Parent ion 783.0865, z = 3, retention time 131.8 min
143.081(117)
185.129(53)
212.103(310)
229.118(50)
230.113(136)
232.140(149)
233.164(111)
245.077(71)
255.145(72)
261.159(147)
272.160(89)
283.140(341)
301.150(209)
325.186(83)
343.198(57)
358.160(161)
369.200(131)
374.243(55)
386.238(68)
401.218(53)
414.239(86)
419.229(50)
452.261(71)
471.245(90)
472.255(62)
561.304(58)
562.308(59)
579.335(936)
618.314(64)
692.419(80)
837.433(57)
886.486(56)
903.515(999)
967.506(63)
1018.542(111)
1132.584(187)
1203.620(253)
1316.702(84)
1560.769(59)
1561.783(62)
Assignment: AASAIFILDELANDPNIPLHGR 99%
Modifications: none
Calculated monoisotopic mass: 2346.2332 Da
Precursor error: +1.9 ppm
Explained intensity: 96%
Backbone bonds with an ion: 16 of 21
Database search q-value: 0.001
Observed mass: 2346.238 Da
Order taken from the database: D9-E10, P15-N16, P18-L19, G21-R22
Fragment matches: 143.081 is b2+; 185.129 is int. AI; 212.103 is b3-H2O+; 229.118 is int. LD; 230.113 is b3+; 232.140 is y2+; 233.164 is int. IF-CO; 245.077 is int. DE; 261.159 is int. IF; 272.160 is int. SAI; 283.140 is b4-H2O+; 301.150 is b4+; 325.186 is int. PNI; 343.198 is int. ASAI; 358.160 is int. LDE; 369.200 is y3+; 374.243 is int. IFI; 386.238 is a5+; 414.239 is b5+; 419.229 is int. SAIF; 452.261 is y8++; 471.245 is int. ILDE; 561.304 is b6+; 562.308 is y5-NH3+; 579.335 is y5+; 692.419 is y6+; 837.433 is y15++; 886.486 is y8-NH3+; 903.515 is y8+; 967.506 is y17++; 1018.542 is y9+; 1132.584 is y10+; 1203.620 is y11+; 1316.702 is y12+; 1560.769 is y14+; 1561.783 is y14+ 13C

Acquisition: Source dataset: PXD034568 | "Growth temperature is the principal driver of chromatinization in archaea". The study asks what drives the large variation in nucleoid-associated protein (NAP) abundance across archaea, combining phylogenomics with quantitative proteomics. This deposit holds whole-cell extract proteomes of Methanomassiliicoccus luminyensis, used to measure relative NAP investment as a fraction of total protein. Recorded for this sample: organism: Methanomassiliicoccus luminyensis; strain: DSM 25720; material: cells; extract: whole cell extract; time: 10 days growth. Enzymatic digestion was performed using trypsin. Recorded with HCD fragmentation (instrument: Q Exactive).